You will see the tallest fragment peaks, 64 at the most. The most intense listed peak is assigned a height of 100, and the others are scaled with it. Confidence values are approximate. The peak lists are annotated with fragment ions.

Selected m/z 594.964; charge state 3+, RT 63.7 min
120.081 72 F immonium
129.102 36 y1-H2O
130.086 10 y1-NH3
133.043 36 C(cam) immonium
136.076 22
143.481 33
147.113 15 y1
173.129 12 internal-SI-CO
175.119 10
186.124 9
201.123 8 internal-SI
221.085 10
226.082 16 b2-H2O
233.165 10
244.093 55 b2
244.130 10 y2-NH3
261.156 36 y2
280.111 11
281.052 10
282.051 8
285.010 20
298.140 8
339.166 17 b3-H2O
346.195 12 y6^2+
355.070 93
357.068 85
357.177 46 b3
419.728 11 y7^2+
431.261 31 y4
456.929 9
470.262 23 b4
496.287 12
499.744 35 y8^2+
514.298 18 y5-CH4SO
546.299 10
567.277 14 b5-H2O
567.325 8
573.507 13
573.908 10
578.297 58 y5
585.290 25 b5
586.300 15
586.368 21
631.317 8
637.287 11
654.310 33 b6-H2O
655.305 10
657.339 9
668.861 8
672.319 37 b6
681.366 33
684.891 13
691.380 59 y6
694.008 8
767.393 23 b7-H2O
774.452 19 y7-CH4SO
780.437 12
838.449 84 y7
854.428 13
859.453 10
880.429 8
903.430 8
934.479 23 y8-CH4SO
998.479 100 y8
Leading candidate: [Acetyl]-SNILDSIC[Carbamidomethyl]FIM[Oxidation]GINK 0.80
Precursor neutral mass: 1781.870 Da

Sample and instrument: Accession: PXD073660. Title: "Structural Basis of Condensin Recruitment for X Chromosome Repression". Source organism: Caenorhabditis elegans. The study asks how the C. elegans dosage compensation condensin IDC is recruited to the X chromosomes and identifies SDC-3 as an adaptor binding the DPY-27 elbow. Purified recombinant condensin IDC subcomplexes and SDC-3 fragments were cross-linked with BS3 and analysed by cross-linking mass spectrometry to support cryo-EM structural modelling. Experimental condition: treatment: BS3 cross-linking; dose: 0.5 mM BS3; extract: in-gel trypsin digest of cross-linked bands. Protease used: trypsin. Spectra from Orbitrap Ascend.